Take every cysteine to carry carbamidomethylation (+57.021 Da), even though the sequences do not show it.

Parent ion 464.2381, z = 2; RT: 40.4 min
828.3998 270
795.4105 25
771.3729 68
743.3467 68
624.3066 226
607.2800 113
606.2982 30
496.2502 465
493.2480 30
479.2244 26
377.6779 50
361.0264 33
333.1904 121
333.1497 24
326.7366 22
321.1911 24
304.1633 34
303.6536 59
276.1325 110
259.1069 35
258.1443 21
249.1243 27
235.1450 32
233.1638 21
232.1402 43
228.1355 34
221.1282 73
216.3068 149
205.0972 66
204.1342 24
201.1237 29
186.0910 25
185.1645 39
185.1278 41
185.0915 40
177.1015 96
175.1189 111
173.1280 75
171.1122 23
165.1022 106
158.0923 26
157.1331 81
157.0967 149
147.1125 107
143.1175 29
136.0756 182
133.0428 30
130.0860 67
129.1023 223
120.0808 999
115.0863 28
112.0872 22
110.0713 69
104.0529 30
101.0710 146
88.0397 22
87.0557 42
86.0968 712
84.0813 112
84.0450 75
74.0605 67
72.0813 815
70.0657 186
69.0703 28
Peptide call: VGFQYTGR - 0.99
PTMs: none; Precursor mass error: +0.7 ppm; Bond coverage: 7 of 7
Peak assignments: y1 = 175.1189 | y2 = 232.1402 | y3 = 333.1904 | y4 = 496.2502 | y5 = 624.3066 | y6 = 771.3729 | y7 = 828.3998 | b2 = 157.0967 | b3 = 304.1633 | y1-NH3 = 158.0923 | y4-NH3 = 479.2244 | y5-H2O = 606.2982 | y5-NH3 = 607.2800 | y5-H2O²⁺ = 303.6536 | y6-NH3²⁺ = 377.6779 | a2 = 129.1023 | internal GF-CO = 177.1015 | internal GF = 205.0972 | internal FQ = 276.1325 | immonium V = 72.0813 | immonium T = 74.0605 | immonium Q-NH3 = 84.0450 | immonium Q = 101.0710 | immonium R-NH3 = 112.0872 | immonium F = 120.0808 | immonium Y = 136.0756

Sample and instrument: Protease used: trypsin. Instrument used: Q Exactive HF-X. Fragmentation used: HCD.